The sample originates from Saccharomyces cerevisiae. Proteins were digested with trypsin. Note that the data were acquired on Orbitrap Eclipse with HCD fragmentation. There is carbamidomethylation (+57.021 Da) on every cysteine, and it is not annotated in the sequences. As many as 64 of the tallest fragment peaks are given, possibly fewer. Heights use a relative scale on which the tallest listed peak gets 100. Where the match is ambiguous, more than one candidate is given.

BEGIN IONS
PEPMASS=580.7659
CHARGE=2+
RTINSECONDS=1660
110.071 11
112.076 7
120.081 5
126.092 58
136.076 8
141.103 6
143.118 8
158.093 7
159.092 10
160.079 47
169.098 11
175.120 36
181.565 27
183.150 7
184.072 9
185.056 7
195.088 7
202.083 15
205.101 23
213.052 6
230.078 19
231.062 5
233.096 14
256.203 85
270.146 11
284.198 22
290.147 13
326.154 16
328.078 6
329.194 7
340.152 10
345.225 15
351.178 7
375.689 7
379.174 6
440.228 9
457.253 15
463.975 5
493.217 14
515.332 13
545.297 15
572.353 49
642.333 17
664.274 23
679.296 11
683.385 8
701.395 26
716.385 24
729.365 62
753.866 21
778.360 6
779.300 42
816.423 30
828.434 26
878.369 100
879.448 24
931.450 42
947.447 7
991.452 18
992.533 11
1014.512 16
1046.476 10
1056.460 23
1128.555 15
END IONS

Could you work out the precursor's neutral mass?
By the relation M = (m/z − 1.00728) × 2, M is 1159.517 Da.

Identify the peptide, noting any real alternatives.
NDDDEGGLGIR
ID confidence: 0.99
Runners-up: none

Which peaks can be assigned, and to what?
158.093 = y1-17 | 175.120 = y1 | 202.083 = a2 | 213.052 = b2-17 | 230.078 = b2 | 284.198 = LGI internal | 328.078 = b3-17 | 345.225 = y3 | 515.332 = y5 | 572.353 = y6 | 683.385 = y7-18 | 701.395 = y7 | 816.423 = y8 | 931.450 = y9 | 1046.476 = y10

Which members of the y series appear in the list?
y1, y3, y5, y6, y7, y8, y9 and y10.

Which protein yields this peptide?
Protein SPT2 (SPT2, P06843), residues 89 to 99.

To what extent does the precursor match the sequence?
+5.8 ppm, based on a calculated m/z of 580.7625.

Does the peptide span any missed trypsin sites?
None present.